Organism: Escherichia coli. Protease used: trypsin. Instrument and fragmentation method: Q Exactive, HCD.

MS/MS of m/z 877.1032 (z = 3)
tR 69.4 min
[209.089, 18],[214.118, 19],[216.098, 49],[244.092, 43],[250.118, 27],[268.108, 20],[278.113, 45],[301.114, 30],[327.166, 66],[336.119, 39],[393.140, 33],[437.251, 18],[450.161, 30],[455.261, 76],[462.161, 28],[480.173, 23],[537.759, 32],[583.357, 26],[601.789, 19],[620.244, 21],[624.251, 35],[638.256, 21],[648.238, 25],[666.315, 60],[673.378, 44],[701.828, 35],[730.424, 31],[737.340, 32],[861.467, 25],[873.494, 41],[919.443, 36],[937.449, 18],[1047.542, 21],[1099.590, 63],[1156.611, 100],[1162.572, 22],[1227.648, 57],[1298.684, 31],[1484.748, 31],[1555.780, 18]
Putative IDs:
* [+57.0215]-DAGWHITVHAGEAAGPESIWQAIR: 0.70
Observed mass: 2628.288 Da
Peak identities:
| m/z | ion |
|---|---|
| 216.10 | a2 |
| 244.09 | b2 |
| 301.11 | b3 |
| 437.25 | y7²⁺ |
| 537.76 | b9²⁺ |
| 601.79 | b11²⁺ |
| 624.25 | b5 |
| 666.32 | b12²⁺ |
| 673.38 | y5 |
| 701.83 | b13²⁺ |
| 737.34 | b6 |
| 873.49 | y7 |
| 919.44 | b8-H2O |
| 937.45 | b8 |
| 1099.59 | y9 |
| 1156.61 | y10 |
| 1227.65 | y11 |
| 1298.68 | y12 |
| 1484.75 | y14 |
| 1555.78 | y15 |